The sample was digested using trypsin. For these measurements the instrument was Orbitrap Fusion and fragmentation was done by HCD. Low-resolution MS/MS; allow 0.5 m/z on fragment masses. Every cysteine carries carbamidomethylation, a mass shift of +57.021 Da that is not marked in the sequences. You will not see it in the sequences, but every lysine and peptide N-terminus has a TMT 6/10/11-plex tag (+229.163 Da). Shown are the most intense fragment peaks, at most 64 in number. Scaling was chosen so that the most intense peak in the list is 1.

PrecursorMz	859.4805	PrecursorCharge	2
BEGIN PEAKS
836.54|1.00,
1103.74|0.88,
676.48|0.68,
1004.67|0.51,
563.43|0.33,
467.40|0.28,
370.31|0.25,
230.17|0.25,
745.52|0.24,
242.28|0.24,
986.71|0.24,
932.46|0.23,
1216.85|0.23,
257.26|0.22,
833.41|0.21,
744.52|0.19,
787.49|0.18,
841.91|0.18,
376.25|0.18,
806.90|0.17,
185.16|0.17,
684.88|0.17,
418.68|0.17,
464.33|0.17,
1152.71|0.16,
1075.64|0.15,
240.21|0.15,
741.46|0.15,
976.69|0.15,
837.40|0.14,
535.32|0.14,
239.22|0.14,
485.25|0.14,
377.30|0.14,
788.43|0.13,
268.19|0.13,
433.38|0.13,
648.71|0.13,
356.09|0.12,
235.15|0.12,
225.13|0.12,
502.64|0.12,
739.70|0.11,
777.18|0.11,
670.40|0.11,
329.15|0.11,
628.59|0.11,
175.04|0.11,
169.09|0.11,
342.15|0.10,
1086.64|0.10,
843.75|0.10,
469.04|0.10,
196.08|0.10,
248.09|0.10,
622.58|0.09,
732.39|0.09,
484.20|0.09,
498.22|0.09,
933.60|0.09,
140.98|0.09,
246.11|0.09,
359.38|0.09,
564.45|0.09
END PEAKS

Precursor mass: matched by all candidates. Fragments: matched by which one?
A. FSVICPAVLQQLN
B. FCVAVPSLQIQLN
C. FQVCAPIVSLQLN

A = FSVICPAVLQQLN.

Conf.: near certain
What each peak is:
* 246.11 = y2
* 377.30 = b1
* 464.33 = b2
* 563.43 = b3
* 564.45 = b3 isotope
* 676.48 = b4
* 836.54 = b5
* 837.40 = b5 isotope
* 986.71 = b7-18
* 1004.67 = b7
* 1103.74 = b8
* 1216.85 = b9